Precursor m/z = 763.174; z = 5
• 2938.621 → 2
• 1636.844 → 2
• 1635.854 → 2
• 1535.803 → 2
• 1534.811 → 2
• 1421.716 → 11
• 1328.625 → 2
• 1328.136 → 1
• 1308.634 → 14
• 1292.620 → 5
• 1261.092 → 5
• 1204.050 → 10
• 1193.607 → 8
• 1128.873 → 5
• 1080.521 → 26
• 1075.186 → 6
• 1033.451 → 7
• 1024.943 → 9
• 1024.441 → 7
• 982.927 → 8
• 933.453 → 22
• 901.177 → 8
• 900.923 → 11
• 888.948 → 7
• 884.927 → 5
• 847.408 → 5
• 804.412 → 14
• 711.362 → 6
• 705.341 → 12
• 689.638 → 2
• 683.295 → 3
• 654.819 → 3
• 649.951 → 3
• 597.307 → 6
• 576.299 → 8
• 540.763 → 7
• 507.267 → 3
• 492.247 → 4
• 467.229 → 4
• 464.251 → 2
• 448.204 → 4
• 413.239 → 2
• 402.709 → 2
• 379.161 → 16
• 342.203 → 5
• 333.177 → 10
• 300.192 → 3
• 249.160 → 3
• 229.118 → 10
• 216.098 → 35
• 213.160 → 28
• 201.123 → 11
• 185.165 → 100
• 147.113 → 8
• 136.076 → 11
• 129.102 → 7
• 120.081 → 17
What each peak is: 185.165 is a2, 216.098 is internal SQ, 213.160 is b2, 1080.521 is y9, 933.453 is y8, 120.081 is immonium F, 379.161 is internal SQY, 804.412 is y7, 1308.634 is y11, 705.341 is y6, 201.123 is internal IS, 136.076 is immonium Y, 1421.716 is y12, 229.118 is internal LD, 333.177 is y3, 576.299 is y5, 1193.607 is y10, 147.113 is y1, 540.763 is y9^2+, 129.102 is y1-H2O, 597.307 is y10^2+, 711.362 is y12^2+, 1292.620 is y22^2+, 342.203 is internal LLD, 1128.873 is y29^3+, 448.204 is y4, 492.247 is internal ISQY, 467.229 is y8^2+, 654.819 is y11^2+, 300.192 is b3, 402.709 is y7^2+, 1636.844 is y14 isotope, 1535.803 is y13 isotope, 1534.811 is y13, 1635.854 is y14, 1328.136 is y23^2+
Shortlist: {"VISQYLQSTHAPTHSDYTM[+15.9949]TLLDLFEVEKDGEK": "firm"}
Elemental formula: C168H259N41O58S | Calculated mass: 3810.8298 Da | Cleavages seen: 18 of 32 | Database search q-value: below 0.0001 | Source protein: Poly [ADP-ribose] polymerase 2 (PARP2, Q9UGN5) | Position in protein: 381-413 | Taxon: Homo sapiens | Neutral mass: 3810.834 Da | Order taken from the database: V1-I2, Y5-H10, P12-M19, G31-E32

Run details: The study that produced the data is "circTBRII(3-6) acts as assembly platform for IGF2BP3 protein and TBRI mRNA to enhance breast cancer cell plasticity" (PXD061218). Organism(s): Homo sapiens. Recorded for this sample: strain: MDA-MB-231; material: cell lysate; extract: RNA pull-down with biotinylated antisense probe, on-bead tryptic digest. The digestion used trypsin. The peptide ions were fragmented by HCD; the mass spectrometer was Orbitrap Exploris 480.